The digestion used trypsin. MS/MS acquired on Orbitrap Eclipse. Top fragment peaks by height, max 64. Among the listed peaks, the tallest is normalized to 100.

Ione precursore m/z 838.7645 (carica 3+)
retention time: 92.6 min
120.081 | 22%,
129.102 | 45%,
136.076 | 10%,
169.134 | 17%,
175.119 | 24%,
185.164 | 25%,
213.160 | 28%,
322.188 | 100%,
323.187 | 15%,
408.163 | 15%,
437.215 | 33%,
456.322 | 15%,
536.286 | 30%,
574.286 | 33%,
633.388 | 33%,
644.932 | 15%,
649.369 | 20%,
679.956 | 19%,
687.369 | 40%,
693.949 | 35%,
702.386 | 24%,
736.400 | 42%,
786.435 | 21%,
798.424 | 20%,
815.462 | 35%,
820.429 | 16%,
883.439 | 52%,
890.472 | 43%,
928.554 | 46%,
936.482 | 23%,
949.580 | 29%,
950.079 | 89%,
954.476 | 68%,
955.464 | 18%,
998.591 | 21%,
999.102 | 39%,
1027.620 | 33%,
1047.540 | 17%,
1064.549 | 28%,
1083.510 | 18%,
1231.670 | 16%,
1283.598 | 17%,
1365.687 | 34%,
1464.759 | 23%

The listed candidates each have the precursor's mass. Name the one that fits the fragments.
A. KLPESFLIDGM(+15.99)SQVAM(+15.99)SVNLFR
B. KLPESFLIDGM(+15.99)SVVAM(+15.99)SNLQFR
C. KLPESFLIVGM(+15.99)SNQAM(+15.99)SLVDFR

Choice C, KLPESFLIVGM(+15.99)SNQAM(+15.99)SLVDFR. The number of matched b and y ions is 5 for A, 5 for B and 14 for C.

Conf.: firm
Peak labels: F immonium = 120.08 | y_1 = 175.12 | internal IV-CO = 185.16 | internal IV = 213.16 | y_2 = 322.19 | y_3 = 437.22 | y_4 = 536.29 | internal PESFL = 574.29 | y_5 = 649.37 | internal PESFLI = 687.37 | b_6 = 702.39 | y_6 = 736.40 | b_7 = 815.46 | y_7 = 883.44 | y_8-CH4SO = 890.47 | b_8 = 928.55 | y_8 = 954.48 | b_9 = 1027.62 | b_11 = 1231.67 | y_11 = 1283.60